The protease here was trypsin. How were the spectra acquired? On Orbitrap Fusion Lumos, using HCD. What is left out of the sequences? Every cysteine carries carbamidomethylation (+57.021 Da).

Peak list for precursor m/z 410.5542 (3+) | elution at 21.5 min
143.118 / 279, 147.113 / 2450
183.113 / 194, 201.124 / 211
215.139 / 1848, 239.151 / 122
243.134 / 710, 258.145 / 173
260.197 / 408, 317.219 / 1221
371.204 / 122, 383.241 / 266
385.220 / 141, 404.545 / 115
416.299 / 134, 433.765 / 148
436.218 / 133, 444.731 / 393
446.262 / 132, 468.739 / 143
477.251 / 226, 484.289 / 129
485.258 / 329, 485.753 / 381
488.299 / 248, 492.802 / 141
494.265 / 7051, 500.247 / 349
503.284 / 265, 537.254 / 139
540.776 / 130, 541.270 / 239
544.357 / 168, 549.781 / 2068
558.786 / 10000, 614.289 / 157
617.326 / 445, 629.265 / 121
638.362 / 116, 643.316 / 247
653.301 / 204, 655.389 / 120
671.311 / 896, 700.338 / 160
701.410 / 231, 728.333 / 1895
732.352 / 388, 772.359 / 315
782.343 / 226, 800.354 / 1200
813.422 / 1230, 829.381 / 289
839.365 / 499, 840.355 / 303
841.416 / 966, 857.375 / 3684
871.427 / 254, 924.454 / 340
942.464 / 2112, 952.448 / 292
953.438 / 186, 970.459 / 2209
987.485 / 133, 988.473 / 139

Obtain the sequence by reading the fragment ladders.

Precursor at m/z 410.5542 and 3+, hence neutral mass 1228.641 Da.

Reading from the C-terminal end, the y series starts at water plus a proton (19.018):
y1 147.113: +128.095 = K
y2 260.197: +113.084 = L/I
y3 317.219: +57.022 = G
y4 446.262: +129.043 = E
y5 503.284: +57.022 = G
y6 617.326: +114.042 = N
y7 732.352: +115.026 = D
Gap between the last y ion and the whole peptide (MH+): 497.30 = an unassigned stretch

b series, reading in from the N-terminus, initial value a proton (1.007):
b2 243.134: +242.127 = a gap consistent with E + L/I, or K + N
b? 970.459: +727.325 = an unassigned stretch
MH+ less water exceeds the last b ion by 241.18, corresponding to a gap consistent with K + L/I

Between the cleavages of b 243.134 and y 732.352, by the precursor mass: 255.17 = a gap consistent with R + V

These steps get as far as <242.127><255.17>DNGEGLK, leaving the gaps open. Each L may be isoleucine.

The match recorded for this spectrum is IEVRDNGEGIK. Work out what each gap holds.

242.127 Da is IE, whose residues add up to 242.127.
255.17 Da is VR, whose residues add up to 255.170.
Calculated mass 1228.641 Da; observed 1228.641 Da.

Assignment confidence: confident
Explained peaks:
y1 147.11
a2 215.14
b2 243.13
y2 260.20
y3 317.22
internal-VRD 371.20
internal-EVR 385.22
y8-NH3²⁺ 436.22
y8²⁺ 444.73
y4 446.26
y9-H2O²⁺ 485.26
y9-NH3²⁺ 485.75
y9²⁺ 494.27
internal-EVRD 500.25
y5 503.28
y10-H2O²⁺ 549.78
y10²⁺ 558.79
y6 617.33
y7 732.35
y8-NH3 871.43
a9 942.46
b9-H2O 952.45
b9-NH3 953.44
b9 970.46